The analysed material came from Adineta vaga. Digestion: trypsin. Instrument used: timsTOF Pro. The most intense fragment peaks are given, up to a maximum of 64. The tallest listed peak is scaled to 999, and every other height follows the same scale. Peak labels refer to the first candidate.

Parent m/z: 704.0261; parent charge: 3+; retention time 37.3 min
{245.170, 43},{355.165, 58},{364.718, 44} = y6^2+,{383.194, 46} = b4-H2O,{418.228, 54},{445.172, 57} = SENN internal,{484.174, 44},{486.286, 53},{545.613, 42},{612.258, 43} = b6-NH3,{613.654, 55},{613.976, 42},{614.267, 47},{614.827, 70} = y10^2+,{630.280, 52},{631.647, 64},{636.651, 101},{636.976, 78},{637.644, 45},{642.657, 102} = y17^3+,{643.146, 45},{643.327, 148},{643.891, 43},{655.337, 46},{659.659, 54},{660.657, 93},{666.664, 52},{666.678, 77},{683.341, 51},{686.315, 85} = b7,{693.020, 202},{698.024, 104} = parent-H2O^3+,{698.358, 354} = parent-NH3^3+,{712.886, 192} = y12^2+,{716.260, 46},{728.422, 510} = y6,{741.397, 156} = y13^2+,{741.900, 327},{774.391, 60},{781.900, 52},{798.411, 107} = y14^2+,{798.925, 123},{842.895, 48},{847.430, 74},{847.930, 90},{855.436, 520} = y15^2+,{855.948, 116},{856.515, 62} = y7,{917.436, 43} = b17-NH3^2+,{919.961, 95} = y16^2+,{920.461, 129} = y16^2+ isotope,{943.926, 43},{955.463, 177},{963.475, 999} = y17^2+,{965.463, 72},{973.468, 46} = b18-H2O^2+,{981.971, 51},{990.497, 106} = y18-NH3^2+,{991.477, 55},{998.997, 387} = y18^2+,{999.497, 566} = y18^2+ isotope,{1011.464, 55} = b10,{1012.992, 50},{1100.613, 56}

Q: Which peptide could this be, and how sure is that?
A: IASENNGPVEENKPIEELK - 0.99